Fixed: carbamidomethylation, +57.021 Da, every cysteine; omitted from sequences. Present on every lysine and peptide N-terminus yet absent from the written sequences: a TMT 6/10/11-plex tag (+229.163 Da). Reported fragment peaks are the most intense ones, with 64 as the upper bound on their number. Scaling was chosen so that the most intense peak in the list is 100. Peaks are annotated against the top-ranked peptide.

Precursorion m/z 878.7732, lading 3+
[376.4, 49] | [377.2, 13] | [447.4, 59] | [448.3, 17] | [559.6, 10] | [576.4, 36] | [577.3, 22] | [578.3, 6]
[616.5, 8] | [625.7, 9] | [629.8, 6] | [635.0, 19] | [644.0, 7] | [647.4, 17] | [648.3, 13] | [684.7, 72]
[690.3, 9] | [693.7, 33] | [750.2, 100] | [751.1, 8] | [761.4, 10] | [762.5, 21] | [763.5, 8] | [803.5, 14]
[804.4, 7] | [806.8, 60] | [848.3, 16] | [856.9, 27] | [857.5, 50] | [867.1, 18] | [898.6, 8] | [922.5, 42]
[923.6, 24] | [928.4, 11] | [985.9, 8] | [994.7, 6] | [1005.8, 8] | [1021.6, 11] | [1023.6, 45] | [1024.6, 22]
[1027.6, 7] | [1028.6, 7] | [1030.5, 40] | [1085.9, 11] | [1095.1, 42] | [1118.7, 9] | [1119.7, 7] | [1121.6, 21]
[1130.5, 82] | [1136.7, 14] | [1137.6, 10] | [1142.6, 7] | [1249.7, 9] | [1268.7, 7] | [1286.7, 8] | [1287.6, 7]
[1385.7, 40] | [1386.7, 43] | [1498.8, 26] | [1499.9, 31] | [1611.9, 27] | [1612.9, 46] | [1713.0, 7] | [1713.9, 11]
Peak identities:
  376.4 y1 +K
  447.4 y2 +A
  576.4 y3 +E
  647.4 y4 +A
  762.5 y5 +D
  922.5 y6 +C
  1023.6 y7 +T
  1136.7 y8 +L
  1249.7 y9 +L
  625.7 y9++
  898.6 b5
  1027.6 b6 +E
  1142.6 b7 +D
  1286.7 b9 +GS
  644.0 b9++
  1385.7 b10 +V
  693.7 b10++
  1498.8 b11 +L
  750.2 b11++
  1611.9 b12 +L
  806.8 b12++
  1713.0 b13 +T
  856.9 b13++
  994.7 b15++ +CD
  1118.7 y8-H2O
  616.5 y9-H2O++
  1005.8 y16-H2O++
  1268.7 b9-H2O
  635.0 b9-H2O++
  684.7 b10-H2O++
  377.2 y1 isotope
  448.3 y2 isotope
  763.5 y5 isotope
  923.6 y6 isotope
  1024.6 y7 isotope
  1137.6 y8 isotope
  1287.6 b9 isotope
  1386.7 b10 isotope
Candidates, best first:
* VYDYQEDGSVLLTCDAEAK (confident)
Precursor error: +1.6 ppm | Bond coverage: 13 of 18 | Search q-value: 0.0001 | Protein: T-cell surface glycoprotein CD3 gamma chain (CD3G, P09693) | Location: 33-51 | Species: Homo sapiens | Residues the ladder does not order: V1-Q5, G8-S9

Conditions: organism=Homo sapiens. Experimental condition: run type: fraction series; strain: Jurkat; material: cells; health: T-cell acute lymphoblastic leukemia cell line; time: 4 hours; tmt channels: vehicle (DMSO) x3, ALV1 1 µM, ALV2 1 µM; fraction: 12. Digestion enzyme: trypsin. Fragmentation was carried out by CID, with Orbitrap Fusion Lumos as the instrument. Fragment tolerance: 0.5 m/z.